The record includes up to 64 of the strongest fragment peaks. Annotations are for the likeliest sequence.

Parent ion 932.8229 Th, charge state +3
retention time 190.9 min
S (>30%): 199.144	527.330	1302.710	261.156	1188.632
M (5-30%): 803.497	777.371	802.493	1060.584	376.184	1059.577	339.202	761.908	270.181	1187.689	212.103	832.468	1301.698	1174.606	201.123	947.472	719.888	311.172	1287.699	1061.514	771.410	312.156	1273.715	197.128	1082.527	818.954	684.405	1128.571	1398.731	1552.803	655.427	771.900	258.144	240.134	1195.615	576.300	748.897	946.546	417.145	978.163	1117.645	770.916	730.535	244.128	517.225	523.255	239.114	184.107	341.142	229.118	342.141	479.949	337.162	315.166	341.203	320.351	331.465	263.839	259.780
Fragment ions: 199.144: b2+; 240.134: internal VAS-H2O; 244.128: y2-NH3+; 258.144: internal VAS; 261.156: y2+; 270.181: b3+; 315.166: internal ISN; 337.162: y6-NH3++; 339.202: b4-H2O+; 376.184: y3+; 576.300: y5+; 777.371: y7+; 947.472: y9+; 1061.514: y10+; 1128.571: y21++; 1174.606: y11+; 1287.699: y12+; 1398.731: y13-NH3+; 1552.803: y14+
Sequences that fit:
- VVASALDSMTVVAHQILNGISNSIDNK (prob. 90%)
PTMs: none
Explained intensity: 36%
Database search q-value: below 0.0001
Protein: Uncharacterized protein (CT0310, Q8KFL6)
Protein's organism: Chlorobaculum tepidum
Measured neutral mass: 2795.447 Da
Likely co-fragmented peptide: SRDVILFIDELHTIIGAGGASGSLDASNIFKPALAR [z=4] - 527.330: y5+; 655.427: y6+; 684.405: b6+; 802.493: y7+; 1059.577: b9+; 1187.689: y11+; 1188.632: b10+; 1302.710: y12+

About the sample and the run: In terms of species, the sample is from Chlorobaculum tepidum TLS. The digest was prepared with trypsin. How were the ions fragmented? By HCD.